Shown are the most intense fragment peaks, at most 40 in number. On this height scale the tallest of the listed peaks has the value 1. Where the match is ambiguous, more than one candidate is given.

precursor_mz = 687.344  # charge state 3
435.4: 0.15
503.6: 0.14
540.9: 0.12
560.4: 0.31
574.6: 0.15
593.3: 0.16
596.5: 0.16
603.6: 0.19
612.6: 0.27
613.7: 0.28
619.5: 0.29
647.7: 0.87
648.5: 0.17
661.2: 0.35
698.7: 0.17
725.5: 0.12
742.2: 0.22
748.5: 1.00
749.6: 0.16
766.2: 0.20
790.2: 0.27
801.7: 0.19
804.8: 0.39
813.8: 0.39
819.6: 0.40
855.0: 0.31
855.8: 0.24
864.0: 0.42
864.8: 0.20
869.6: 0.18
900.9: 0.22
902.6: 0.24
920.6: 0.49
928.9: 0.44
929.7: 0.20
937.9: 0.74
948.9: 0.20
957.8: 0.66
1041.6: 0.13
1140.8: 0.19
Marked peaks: 560.4 y4, 748.5 y6, 819.6 y7, 920.6 y8, 596.5 y11^2+, 813.8 y15^2+, 864.0 y16^2+, 937.9 y17^2+, 435.4 b4, 593.3 b6, 869.6 b8, 1041.6 b10, 1140.8 b11, 900.9 b17^2+, 957.8 b18^2+, 902.6 y8-H2O, 725.5 y13-H2O^2+, 612.6 b12-H2O^2+, 698.7 b14-H2O^2+, 742.2 b15-H2O^2+, 749.6 y6 isotope
Potential peptides:
  GEFTGTYITAVTATSNE(+57.02)IK - 70%

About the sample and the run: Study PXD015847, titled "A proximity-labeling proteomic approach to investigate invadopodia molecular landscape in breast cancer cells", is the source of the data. The biological material was derived from Homo sapiens. Sample details: strain: MDA-MB-231; material: cells; extract: avidin pulldown of biotinylated proteins. For digestion, trypsin was used. Instrument | LTQ Orbitrap Velos. MS2 resolution: low (0.5 m/z tolerance).